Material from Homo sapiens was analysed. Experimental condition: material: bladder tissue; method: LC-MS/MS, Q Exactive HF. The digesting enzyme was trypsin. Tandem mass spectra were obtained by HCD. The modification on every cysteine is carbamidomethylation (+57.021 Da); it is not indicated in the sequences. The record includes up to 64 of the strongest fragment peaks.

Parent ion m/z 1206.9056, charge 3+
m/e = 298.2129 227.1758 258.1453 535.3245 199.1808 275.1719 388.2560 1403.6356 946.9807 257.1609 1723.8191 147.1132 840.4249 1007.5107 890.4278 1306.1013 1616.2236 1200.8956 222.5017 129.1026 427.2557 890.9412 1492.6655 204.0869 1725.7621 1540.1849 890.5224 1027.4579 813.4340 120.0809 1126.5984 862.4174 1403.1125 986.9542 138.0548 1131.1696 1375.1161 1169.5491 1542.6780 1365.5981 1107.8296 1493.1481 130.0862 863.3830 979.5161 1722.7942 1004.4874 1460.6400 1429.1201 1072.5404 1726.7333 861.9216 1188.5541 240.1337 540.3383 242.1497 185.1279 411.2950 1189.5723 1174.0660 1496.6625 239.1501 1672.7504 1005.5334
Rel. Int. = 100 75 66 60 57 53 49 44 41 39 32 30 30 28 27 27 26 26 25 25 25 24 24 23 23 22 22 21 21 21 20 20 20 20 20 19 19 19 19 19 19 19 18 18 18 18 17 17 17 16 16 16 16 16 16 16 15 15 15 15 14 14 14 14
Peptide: ILALESADGHGGCSAGN[Deamidated]DIGPYGERDDQQVFIQK, 0.60 / ILALESADGHGGCSAGNDIGPYGERDDQQVFIQK with an M+1 precursor, 0.30
A deamidated peptide is hard to tell from a heavier isotope of the unmodified one.
Protein: SH3KBP1-binding protein 1 (SHKBP1, Q8TBC3)
Protein positions: 479-512
Organism: Homo sapiens
Measured neutral mass: 3617.695 Da
Labelled peaks (top candidate): 120.0809 F immonium, 129.1026 y1-H2O, 130.0862 y1-NH3, 147.1132 y1, 185.1279 internal LA, 199.1808 a2, 227.1758 b2, 242.1497 internal IQ, 257.1609 y2-H2O, 258.1453 y2-NH3, 275.1719 y2, 298.2129 b3, 388.2560 y3, 411.2950 b4, 427.2557 internal LALE, 535.3245 y4, 540.3383 b5, 813.4340 b8, 861.9216 y14 2+, 862.4174 y14 2+ isotope, 890.4278 y15 2+, 890.5224 y7, 946.9807 y16 2+, 979.5161 a10, 1004.4874 y17 2+, 1005.5334 y8, 1007.5107 b10, 1107.8296 y31 3+, 1169.5491 y21 2+, 1200.8956 precursor-H2O 3+, 1375.1161 y25 2+, 1403.6356 y26 2+, 1429.1201 b28 2+, 1493.1481 b29 2+, 1496.6625 b16, 1540.1849 y29 2+, 1542.6780 b30 2+, 1616.2236 b31 2+, 1672.7504 b32 2+, 1726.7333 b18